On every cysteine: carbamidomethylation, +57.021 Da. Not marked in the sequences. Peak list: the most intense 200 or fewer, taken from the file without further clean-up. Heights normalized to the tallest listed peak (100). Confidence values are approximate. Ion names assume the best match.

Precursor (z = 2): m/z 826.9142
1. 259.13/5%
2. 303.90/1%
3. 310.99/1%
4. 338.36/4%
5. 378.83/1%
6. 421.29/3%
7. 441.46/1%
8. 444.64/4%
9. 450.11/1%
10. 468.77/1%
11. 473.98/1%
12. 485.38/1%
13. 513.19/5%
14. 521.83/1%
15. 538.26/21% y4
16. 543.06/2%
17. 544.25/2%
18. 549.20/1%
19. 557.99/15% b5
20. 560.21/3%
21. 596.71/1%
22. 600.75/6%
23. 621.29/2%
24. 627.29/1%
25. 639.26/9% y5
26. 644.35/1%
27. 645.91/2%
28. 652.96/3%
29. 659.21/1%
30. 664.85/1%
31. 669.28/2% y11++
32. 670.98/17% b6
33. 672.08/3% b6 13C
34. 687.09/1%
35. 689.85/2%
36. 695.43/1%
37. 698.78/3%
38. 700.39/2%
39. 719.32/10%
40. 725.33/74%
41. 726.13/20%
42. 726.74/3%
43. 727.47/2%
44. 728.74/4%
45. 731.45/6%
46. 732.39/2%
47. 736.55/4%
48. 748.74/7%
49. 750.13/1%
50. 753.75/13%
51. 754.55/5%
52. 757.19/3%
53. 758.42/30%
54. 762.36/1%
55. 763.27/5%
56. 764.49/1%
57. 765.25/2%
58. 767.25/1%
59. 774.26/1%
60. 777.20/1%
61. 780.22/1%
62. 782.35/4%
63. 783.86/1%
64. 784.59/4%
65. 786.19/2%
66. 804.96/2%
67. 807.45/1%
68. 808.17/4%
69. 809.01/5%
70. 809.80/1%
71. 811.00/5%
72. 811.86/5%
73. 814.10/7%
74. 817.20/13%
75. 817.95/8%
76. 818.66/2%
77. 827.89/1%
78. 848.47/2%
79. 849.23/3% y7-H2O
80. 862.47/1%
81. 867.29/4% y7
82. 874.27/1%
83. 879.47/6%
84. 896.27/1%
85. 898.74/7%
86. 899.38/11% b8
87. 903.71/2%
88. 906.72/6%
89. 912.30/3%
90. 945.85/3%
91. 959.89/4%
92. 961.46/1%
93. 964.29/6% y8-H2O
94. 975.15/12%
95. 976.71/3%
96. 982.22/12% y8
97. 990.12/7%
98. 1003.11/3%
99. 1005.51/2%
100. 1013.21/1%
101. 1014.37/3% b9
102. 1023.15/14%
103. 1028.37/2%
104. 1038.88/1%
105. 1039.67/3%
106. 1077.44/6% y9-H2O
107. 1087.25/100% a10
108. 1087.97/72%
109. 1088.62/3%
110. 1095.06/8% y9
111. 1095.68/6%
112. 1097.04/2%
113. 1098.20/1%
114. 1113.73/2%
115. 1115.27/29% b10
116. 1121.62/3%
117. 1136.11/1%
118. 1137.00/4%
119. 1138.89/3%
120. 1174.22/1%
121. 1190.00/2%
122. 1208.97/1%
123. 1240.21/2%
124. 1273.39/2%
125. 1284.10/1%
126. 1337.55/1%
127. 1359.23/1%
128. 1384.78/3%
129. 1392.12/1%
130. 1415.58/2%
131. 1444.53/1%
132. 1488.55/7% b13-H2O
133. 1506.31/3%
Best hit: SDIEILDLDTPM(+15.99)FK
Est. probability: 0.99
Could also be: none
Formula: C73H117N15O26S
Mass error: +7.5 ppm
Matched intensity: 33%
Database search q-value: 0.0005
Species: Trichococcus patagoniensis
Order not shown by the fragments: S1-I3, E4-I5, P11-K14

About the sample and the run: The sample under study is from Trichococcus patagoniensis. The sample: strain: DSM 18806T; material: cells; treatment: growth at 30 °C; extract: French press lysate, in-gel tryptic digest; fraction: gel slice b. Proteins were proteolysed with trypsin. Instrument: LTQ Orbitrap; fragmentation: CID. Fragments were measured at unit resolution, so match them within 0.5 m/z.